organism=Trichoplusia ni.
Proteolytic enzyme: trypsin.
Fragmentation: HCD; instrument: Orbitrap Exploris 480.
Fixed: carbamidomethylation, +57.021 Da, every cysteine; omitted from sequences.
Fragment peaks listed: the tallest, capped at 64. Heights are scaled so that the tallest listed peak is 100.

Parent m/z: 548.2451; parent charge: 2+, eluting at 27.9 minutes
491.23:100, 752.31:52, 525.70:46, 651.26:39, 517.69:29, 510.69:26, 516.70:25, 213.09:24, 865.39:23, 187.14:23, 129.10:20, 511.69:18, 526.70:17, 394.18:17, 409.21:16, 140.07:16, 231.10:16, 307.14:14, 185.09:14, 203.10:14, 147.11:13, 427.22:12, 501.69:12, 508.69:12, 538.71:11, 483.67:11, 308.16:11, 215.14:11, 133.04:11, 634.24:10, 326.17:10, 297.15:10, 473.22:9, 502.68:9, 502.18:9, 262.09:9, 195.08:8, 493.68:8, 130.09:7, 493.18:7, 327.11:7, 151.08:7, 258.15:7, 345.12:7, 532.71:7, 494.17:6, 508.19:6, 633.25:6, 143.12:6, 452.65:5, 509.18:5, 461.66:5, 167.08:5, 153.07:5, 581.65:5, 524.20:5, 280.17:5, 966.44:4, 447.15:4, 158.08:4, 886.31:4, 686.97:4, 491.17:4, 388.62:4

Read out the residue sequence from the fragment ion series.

Precursor m/z 548.2451, charge 2+, neutral mass 1094.476 Da.

y ladder (C-terminus first), start = water + proton (19.018):
y1 147.11: +128.09 = K
y2 307.14: +160.03 = C(+57.02)
y3 394.18: +87.04 = S
y4 491.23: +97.05 = P
y5 651.26: +160.03 = C(+57.02)
y6 752.31: +101.05 = T
y7 865.39: +113.08 = L/I
y8 966.44: +101.05 = T
The last y ion falls 129.04 short of MH+, which corresponds to E

The spectrum matches ETLTCPSCK, whose calculated mass is 1094.474 Da. Caveat: nothing in these steps tells L from I.

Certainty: almost certain
Annotation: 491.23 (y4) | 752.31 (y6) | 651.26 (y5) | 213.09 (b2-18) | 865.39 (y7) | 187.14 (internal-TL-28) | 129.10 (y1-18) | 394.18 (y3) | 231.10 (b2) | 307.14 (y2) | 185.09 (internal-PS) | 203.10 (a2) | 147.11 (y1) | 427.22 (b4-18) | 215.14 (internal-TL) | 133.04 (imm C(cam)) | 634.24 (y5-17) | 326.17 (b3-18) | 473.22 (y4-18) | 262.09 (internal-TC) | 130.09 (y1-17) | 327.11 (internal-CPS-18) | 345.12 (internal-CPS) | 633.25 (y5-18) | 167.08 (internal-PS-18) | 966.44 (y8)